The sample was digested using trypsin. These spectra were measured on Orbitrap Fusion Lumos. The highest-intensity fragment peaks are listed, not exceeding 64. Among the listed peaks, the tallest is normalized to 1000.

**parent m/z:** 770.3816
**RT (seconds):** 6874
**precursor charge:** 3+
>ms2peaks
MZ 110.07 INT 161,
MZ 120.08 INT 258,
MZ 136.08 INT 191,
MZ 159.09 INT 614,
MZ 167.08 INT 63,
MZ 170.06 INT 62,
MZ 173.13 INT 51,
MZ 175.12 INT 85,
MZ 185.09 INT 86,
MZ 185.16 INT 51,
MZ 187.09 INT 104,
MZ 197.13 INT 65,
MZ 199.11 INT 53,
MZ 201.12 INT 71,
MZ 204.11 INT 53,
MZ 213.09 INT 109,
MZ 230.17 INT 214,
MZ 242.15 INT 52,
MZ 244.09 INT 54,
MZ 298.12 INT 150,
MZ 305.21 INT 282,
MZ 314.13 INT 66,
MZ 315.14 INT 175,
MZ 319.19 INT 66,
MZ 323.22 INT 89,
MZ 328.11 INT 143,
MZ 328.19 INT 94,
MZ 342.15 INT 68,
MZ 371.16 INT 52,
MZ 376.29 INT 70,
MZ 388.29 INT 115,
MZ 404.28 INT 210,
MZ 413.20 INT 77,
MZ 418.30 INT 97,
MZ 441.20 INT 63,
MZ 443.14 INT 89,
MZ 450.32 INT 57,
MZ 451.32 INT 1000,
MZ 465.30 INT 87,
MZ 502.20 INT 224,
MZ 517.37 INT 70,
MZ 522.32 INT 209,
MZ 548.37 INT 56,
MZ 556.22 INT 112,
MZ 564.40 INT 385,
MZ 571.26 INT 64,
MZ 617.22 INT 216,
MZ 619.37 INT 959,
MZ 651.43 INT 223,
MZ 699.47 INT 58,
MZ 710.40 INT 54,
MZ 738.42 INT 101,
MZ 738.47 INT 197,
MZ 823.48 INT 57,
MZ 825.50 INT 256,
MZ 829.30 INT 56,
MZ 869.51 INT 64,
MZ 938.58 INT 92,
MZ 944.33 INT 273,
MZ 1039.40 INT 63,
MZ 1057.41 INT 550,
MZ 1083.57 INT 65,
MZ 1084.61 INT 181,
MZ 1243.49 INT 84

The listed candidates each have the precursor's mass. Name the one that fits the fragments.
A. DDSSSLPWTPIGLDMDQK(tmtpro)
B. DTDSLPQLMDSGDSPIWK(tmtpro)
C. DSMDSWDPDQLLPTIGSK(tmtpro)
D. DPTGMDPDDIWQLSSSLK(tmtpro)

The peptide is DPTGMDPDDIWQLSSSLK(tmtpro) (D).

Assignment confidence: confident
Annotated peaks:
- 451.32: y1
- 564.40: y2
- 651.43: y3
- 738.47: y4
- 825.50: y5
- 938.58: y6
- 213.09: b2
- 314.13: b3
- 371.16: b4
- 502.20: b5
- 617.22: b6
- 829.30: b8
- 944.33: b9
- 1057.41: b10
- 1243.49: b11
- 1039.40: b10-H2O
- 185.09: a2
- 173.13: int LS-CO
- 199.11: int PT
- 201.12: int LS
- 242.15: int QL
- 315.14: int WQ
- 328.11: int DPD
- 441.20: int PDDI
- 443.14: int DPDD
- 159.09: immonium W
- 305.21: tag ion